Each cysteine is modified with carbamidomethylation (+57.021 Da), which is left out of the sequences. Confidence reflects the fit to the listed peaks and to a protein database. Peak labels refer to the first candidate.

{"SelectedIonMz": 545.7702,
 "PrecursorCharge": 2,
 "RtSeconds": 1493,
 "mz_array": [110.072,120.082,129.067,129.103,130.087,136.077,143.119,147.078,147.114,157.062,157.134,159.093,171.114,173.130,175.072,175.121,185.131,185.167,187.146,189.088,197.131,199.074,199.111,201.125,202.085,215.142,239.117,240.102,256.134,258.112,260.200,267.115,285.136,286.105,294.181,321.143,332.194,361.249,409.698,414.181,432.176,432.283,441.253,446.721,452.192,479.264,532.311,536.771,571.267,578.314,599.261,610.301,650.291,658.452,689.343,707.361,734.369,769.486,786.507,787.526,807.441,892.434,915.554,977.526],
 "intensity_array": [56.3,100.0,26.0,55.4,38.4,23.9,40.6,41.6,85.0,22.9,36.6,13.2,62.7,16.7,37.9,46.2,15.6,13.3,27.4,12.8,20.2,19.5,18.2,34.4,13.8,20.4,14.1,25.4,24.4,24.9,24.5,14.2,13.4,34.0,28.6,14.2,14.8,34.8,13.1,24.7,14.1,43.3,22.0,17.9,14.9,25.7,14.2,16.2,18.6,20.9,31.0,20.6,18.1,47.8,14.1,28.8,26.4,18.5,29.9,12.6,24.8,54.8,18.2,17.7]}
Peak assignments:
* 147.11 = y1
* 294.18 = y2
* 441.25 = y3
* 578.31 = y4
* 707.36 = y5
* 892.43 = y7
* 446.72 = y7²⁺
* 199.11 = b2
* 256.13 = b3
* 650.29 = b6
* 129.10 = y1-H2O
* 130.09 = y1-NH3
* 689.34 = y5-H2O
* 409.70 = y6-NH3²⁺
* 171.11 = a2
* 536.77 = precursor-H2O²⁺
* 414.18 = internal-EHF
* 452.19 = internal-GQEH
* 110.07 = immonium H
* 120.08 = immonium F
Leading candidate: (fo)-GIGQEHFFK - 0.80

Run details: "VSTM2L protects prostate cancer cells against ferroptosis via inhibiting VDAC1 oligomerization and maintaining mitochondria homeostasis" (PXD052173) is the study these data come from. The biological source of the sample is Homo sapiens. Anti-Flag immunoprecipitation with protein A/G agarose from LNCaP lysates, SDS-PAGE, Coomassie staining, excision of differential bands, in-gel digestion; LC-MS/MS on Q Exactive HF. Conditions of this sample: strain: LNCaP; material: cells; health: prostate cancer; genotype: overexpression of 3xFlag-VSTM2L; treatment: anti-Flag pull-down of VSTM2L; extract: anti-Flag immunoprecipitate, gel bands. Enzymatic digestion was performed using trypsin. Spectra from Q Exactive HF, fragmentation method HCD.